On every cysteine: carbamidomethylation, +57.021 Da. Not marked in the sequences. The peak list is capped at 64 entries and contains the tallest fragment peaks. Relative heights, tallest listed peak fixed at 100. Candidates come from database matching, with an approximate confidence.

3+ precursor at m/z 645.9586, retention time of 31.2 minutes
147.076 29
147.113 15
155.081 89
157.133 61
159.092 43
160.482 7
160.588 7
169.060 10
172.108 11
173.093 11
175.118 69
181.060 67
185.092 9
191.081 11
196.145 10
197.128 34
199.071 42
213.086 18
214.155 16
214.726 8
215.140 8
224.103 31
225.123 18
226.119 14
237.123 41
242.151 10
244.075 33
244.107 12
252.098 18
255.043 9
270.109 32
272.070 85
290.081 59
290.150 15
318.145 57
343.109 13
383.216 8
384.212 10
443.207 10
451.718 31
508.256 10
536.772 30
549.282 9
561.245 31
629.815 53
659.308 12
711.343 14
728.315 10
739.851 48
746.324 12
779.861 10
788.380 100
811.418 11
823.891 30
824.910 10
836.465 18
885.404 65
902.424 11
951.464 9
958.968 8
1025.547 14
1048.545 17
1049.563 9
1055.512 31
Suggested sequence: ECAPGYWGLPEQGCRR
Match confidence: 99%
PTMs: only the fixed ones
Elemental formula: C82H122N26O25S2
Matched intensity: 57%
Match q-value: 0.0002
Ions assigned: int PG 155.081, Imm-W 159.092, y1 175.118, int APG 226.119, int WG 244.107, b2-H2O 272.070, b2 290.081, int PGY 318.145, b3-H2O 343.109, y7-NH3²⁺ 443.207, y7²⁺ 451.718, y8²⁺ 508.256, y9²⁺ 536.772, int PGYWG 561.245, y10²⁺ 629.815, y5-NH3 659.308, y11²⁺ 711.343, int PEQGCR 728.315, y12²⁺ 739.851, y13-NH3²⁺ 779.861, y13²⁺ 788.380, y14²⁺ 823.891, y7-NH3 885.404, y7 902.424, y9-NH3 1055.512

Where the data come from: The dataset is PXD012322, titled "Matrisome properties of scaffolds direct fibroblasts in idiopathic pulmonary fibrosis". The biological material was derived from Homo sapiens. The study compares decellularized lung scaffolds from healthy donors and idiopathic pulmonary fibrosis (IPF) patients for biomechanics and matrisome composition. Healthy primary lung fibroblasts were repopulated onto both scaffold types in heavy SILAC medium and followed for up to 9 days, so newly made (heavy) proteins could be told apart from preexisting scaffold (light) proteins. Sample details: clinical group: healthy. The digestion used trypsin. Precursors were fragmented using HCD; instrument: Q Exactive.